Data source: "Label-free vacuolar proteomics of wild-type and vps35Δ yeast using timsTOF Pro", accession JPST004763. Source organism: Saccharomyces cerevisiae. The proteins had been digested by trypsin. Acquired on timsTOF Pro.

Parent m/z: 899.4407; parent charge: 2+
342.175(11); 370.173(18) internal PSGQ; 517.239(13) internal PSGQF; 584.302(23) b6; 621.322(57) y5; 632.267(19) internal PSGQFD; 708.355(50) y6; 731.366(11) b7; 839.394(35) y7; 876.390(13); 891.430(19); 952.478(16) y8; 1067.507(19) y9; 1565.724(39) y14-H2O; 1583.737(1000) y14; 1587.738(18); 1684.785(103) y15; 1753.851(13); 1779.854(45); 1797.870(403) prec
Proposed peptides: {"ITPSGQFDLMSPTFEK": "very high, 99%"}
Calculated monoisotopic mass: 1796.8655 Da | Error: +0.8 ppm | Matched intensity: 94% | Cleavages seen: 8 of 15 | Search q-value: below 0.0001 | Source protein: ER membrane protein complex subunit 1 (EMC1, P25574) | Taxon: Saccharomyces cerevisiae | Measured neutral mass: 1796.867 Da | Residues whose order the peaks leave open: P3-Q6, P12-K16